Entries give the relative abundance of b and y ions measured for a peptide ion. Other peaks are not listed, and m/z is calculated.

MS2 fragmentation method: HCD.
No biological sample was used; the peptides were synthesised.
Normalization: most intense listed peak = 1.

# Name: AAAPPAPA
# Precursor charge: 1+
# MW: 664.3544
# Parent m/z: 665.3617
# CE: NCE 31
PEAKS
187.1077 0.20 (y2)
258.1448 0.15 (y3)
311.1714 0.10 (b4)
355.1976 0.08 (y4)
408.2242 0.40 (b5)
452.2504 1.00 (y5)
479.2613 0.23 (b6)
523.2875 0.37 (y6)
576.3140 0.08 (b7)

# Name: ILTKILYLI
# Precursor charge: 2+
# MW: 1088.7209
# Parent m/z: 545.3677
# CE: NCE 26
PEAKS
132.1019 0.52 (y1)
227.1754 0.33 (b2)
245.1860 0.33 (y2)
328.2231 0.02 (b3)
408.2493 0.06 (y3)
423.2784 0.08 (b7^2)
456.3181 0.08 (b4)
479.8204 0.06 (b8^2)
521.3334 0.01 (y4)
569.4021 0.10 (b5)
682.4861 0.23 (b6)
762.5124 0.04 (y6)
845.5495 1.00 (b7)
863.5601 0.74 (y7)
958.6335 0.60 (b8)
976.6441 0.15 (y8)

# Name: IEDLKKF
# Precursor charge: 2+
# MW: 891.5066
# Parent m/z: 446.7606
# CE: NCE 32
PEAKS
166.0863 0.48 (y1)
243.1339 0.62 (b2)
294.1812 1.00 (y2)
358.1609 0.60 (b3)
422.2762 0.49 (y3)
535.3602 0.30 (y4)
650.3872 0.80 (y5)
779.4298 0.94 (y6)

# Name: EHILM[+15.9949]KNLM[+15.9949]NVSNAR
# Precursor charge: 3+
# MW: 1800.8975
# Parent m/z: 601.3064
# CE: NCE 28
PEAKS
175.1190 0.16 (y1)
267.1088 0.87 (b2)
360.1990 0.06 (y3)
380.1928 0.48 (b3)
404.1925 0.06 (y7^2)
447.2310 0.65 (y4)
460.7346 0.06 (y8^2)
493.2769 0.03 (b4)
498.2708 0.06 (b8^2)
546.2994 0.19 (y5)
571.7885 0.06 (b9^2)
581.8035 0.35 (y10^2)
655.3212 0.42 (y11^2)
660.3423 0.45 (y6)
711.8632 1.00 (y12^2)
768.4073 0.90 (b6)
807.3777 0.19 (y7)
920.4619 0.10 (y8)
1034.5048 0.10 (y9)
1162.5997 0.06 (y10)

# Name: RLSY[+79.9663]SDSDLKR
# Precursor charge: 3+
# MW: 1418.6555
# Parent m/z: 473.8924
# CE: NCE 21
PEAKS
175.1190 0.07 (y1)
208.6526 0.37 (y3^2)
266.1661 0.05 (y4^2)
270.1924 0.03 (b2)
303.2139 0.07 (y2)
309.6821 1.00 (y5^2)
357.2245 0.04 (b3)
367.1956 0.03 (y6^2)
401.6602 0.01 (b6^2)
410.7116 0.03 (y7^2)
416.2980 0.07 (y3)
445.1762 0.03 (b7^2)
531.3250 0.08 (y4)
532.2264 0.01 (y8^2)
575.7424 0.05 (y9^2)
600.2542 0.07 (b4)
618.3569 0.08 (y5)
632.2845 0.04 (y10^2)
687.2862 0.03 (b5)
733.3839 0.01 (y6)
802.3131 0.44 (b6)
889.3452 0.01 (b7)
1004.3721 0.16 (b8)

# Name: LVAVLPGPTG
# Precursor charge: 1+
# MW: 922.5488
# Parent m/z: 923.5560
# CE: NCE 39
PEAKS
177.0870 0.08 (y2)
213.1598 0.57 (b2)
274.1397 0.82 (y3)
284.1969 1.00 (b3)
331.1612 0.34 (y4)
383.2653 0.10 (b4)
428.2140 0.69 (y5)
541.2980 0.06 (y6)

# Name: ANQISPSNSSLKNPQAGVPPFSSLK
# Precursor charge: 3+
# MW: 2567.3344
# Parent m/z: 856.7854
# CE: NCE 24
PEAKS
186.0873 0.08 (b2)
314.1459 0.53 (b3)
388.2211 0.05 (y7^2)
427.2299 0.24 (b4)
434.2609 0.02 (y4)
514.2620 0.18 (b5)
614.3402 0.28 (y12^2)
671.3617 0.03 (y13^2)
678.3821 0.02 (y6)
719.8679 0.02 (b14^2)
735.4092 0.04 (y14^2)
775.4349 0.70 (y7)
783.8972 0.05 (b15^2)
791.9512 0.02 (y15^2)
819.4157 0.06 (b16^2)
835.4672 0.03 (y16^2)
847.9265 0.02 (b17^2)
874.5033 0.03 (y8)
878.9832 0.05 (y17^2)
897.4607 0.09 (b18^2)
899.4218 0.01 (b9)
931.5247 0.20 (y9)
936.0047 0.02 (y18^2)
979.5208 0.04 (y19^2)
1002.5618 0.15 (y10)
1028.0471 0.90 (y20^2)
1071.5631 1.00 (y21^2)
1099.5378 0.02 (b11)
1128.1051 0.24 (y22^2)
1130.6205 0.02 (y11)
1192.1344 0.04 (y23^2)
1211.6217 0.02 (b24^2)
1227.6732 0.10 (y12)
1341.6757 0.09 (b13)

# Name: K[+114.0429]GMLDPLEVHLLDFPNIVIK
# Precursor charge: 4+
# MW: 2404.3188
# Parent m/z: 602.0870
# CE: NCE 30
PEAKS
147.1128 0.15 (y1)
260.1969 0.19 (y2)
300.1666 0.11 (b2)
330.1627 0.10 (b5^2)
342.2262 0.45 (y6^2)
359.2653 0.16 (y3)
378.6891 0.11 (b6^2)
415.7604 0.06 (y7^2)
431.2071 0.66 (b3)
435.2311 0.02 (b7^2)
472.3493 0.09 (y4)
544.2912 0.35 (b4)
583.0099 0.58 (y15^3)
586.3923 0.22 (y5)
617.8161 0.13 (b10^2)
654.8873 0.20 (y11^2)
659.3181 1.00 (b5)
674.3581 0.11 (b11^2)
683.4450 0.73 (y6)
704.4216 0.12 (y12^2)
730.9001 0.07 (b12^2)
756.3709 0.19 (b6)
768.9429 0.45 (y13^2)
788.4136 0.68 (b13^2)
825.4849 0.24 (y14^2)
830.5134 0.16 (y7)
861.9478 0.26 (b14^2)
869.4550 0.06 (b7)
874.0113 0.68 (y15^2)
931.5247 0.10 (y16^2)
945.5404 0.24 (y8)
967.4957 0.07 (b16^2)
998.4976 0.03 (b8)
1058.6245 0.24 (y9)
1097.5659 0.05 (b9)
1171.7085 0.11 (y10)
1308.7675 0.03 (y11)